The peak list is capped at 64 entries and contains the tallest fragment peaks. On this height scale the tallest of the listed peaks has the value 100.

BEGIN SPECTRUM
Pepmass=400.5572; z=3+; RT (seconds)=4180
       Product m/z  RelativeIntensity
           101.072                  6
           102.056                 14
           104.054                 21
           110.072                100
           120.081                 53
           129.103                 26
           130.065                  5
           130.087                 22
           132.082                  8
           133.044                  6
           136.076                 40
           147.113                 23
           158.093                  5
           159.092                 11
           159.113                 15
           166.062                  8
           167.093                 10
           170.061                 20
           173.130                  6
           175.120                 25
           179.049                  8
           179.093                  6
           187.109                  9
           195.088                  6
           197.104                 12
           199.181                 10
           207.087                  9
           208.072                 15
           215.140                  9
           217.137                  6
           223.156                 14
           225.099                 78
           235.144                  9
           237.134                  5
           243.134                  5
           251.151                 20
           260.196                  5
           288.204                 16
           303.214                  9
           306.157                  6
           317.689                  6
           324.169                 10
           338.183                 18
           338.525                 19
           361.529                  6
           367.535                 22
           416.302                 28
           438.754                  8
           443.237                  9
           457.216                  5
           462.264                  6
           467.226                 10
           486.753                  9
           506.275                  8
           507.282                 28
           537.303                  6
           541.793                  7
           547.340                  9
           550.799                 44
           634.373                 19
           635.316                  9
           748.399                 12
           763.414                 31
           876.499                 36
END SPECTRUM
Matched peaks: y1 (147.11) | y2 (303.21) | y3 (416.30) | y4 (547.34) | y5 (634.37) | y5^2 (317.69) | y6 (763.41) | y7 (876.50) | y7^2 (438.75) | y8^2 (507.28) | y8^3 (338.53) | y9^2 (550.80) | y9^3 (367.54) | b2 (187.11) | b3 (324.17) | y1-18 (129.10) | y1-17 (130.09) | y9-18^2 (541.79) | b3-18 (306.16) | b6-18 (635.32) | a2 (159.11) | int(SH-28) (197.10) | int(SH-18) (207.09) | int(LE-28) (215.14) | int(HL-28) (223.16) | int(SH) (225.10) | int(LE) (243.13) | int(HL) (251.15) | int(SHL) (338.18) | int(SHLE) (467.23) | imm E (102.06) | imm M (104.05) | imm H (110.07)
Candidate sequences:
#1 VSHLESMLRK (confidence 99%)
Mods: none; Theoretical neutral mass: 1198.6492 Da; Cleavages seen: 9 of 9; Source protein: Signal-induced proliferation-associated protein 1 (SIPA1, Q96FS4); Position in protein: 978-987; Organism: Homo sapiens; Observed mass: 1198.650 Da; Residues whose order the peaks leave open: none

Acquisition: The material is from Homo sapiens. Conditions of this sample: material: cells; extract: HLA class I bound peptides (immunoprecipitation); fraction: SCX fraction 3. Fragmented by HCD.